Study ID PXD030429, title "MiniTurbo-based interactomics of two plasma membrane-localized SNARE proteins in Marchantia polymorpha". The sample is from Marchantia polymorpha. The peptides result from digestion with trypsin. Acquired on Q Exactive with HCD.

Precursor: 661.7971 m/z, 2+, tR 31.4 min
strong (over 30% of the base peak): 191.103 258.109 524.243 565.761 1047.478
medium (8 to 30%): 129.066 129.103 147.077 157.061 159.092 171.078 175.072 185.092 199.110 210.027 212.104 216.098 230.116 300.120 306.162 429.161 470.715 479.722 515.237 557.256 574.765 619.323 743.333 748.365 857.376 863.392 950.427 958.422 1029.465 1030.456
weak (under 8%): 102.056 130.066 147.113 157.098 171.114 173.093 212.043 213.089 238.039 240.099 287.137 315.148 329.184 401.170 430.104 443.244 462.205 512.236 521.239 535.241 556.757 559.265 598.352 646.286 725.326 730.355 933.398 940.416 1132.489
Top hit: SSTPSDEKWNTA
Probability: 99%
Other candidates: nothing close
Calculated mass: 1321.5786 Da; Precursor mass error: +0.8 ppm; Cleavages seen: 7 of 11; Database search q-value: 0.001
Ions assigned: 102.056 is Imm-E; 147.077 is a2; 157.061 is b2-18; 157.098 is internal PS-28; 159.092 is Imm-W; 171.114 is internal TP-28; 173.093 is y2-18; 175.072 is b2; 185.092 is internal PS; 191.103 is y2; 199.110 is internal TP; 216.098 is internal NT; 258.109 is b3-18; 287.137 is y3-18; 300.120 is internal PSD; 401.170 is internal TPSD; 429.161 is internal PSDE; 515.237 is y9-18^2; 524.243 is y9^2; 557.256 is internal PSDEK; 565.761 is y10-18^2; 574.765 is y10^2; 619.323 is y5; 730.355 is y6-18; 743.333 is internal PSDEKW; 748.365 is y6; 863.392 is y7; 933.398 is y8-17; 950.427 is y8; 1029.465 is y9-18; 1030.456 is y9-17; 1047.478 is y9; 1132.489 is b10